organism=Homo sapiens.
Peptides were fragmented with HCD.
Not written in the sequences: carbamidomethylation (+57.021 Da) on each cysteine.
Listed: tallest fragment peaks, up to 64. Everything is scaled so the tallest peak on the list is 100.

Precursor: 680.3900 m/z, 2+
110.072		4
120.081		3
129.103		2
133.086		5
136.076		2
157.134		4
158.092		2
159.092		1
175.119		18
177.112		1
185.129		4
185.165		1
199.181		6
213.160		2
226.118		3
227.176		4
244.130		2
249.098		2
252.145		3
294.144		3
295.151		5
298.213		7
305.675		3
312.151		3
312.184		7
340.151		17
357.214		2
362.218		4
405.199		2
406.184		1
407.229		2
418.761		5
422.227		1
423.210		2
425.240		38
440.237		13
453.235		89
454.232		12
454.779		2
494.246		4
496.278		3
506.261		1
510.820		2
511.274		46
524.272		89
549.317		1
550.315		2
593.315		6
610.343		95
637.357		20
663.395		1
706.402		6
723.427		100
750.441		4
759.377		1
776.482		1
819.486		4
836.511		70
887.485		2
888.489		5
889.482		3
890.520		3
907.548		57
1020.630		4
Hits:
1. [-17.0265]-QDLLALIVAQHR - 99%
Mods: cyclisation to pyroglutamate on the N-terminus
Elemental formula: C61H102N18O17
Cleavages seen: 8 of 11
Protein's organism: Homo sapiens
Order not shown by the fragments: Q1-L3, Q10-H11
Annotated peaks:
110.07	imm(H)
157.13	int. LA-CO
158.09	y1-NH3
175.12	y1
185.13	int. LA
185.17	int. IV-CO
199.18	int. LL-CO
213.16	int. IV
227.18	int. LL
295.15	y2-NH3
298.21	int. LLA
340.15	b3
362.22	y6²⁺
418.76	y7²⁺
422.23	y3-H2O
423.21	y3-NH3
425.24	a4
440.24	y3
453.24	b4
494.25	y4-NH3
496.28	a5
506.26	b5-H2O
510.82	y9²⁺
511.27	y4
524.27	b5
593.32	y5-NH3
610.34	y5
637.36	b6
706.40	y6-NH3
723.43	y6
750.44	b7
819.49	y7-NH3
836.51	y7
890.52	y8-NH3
907.55	y8
1020.63	y9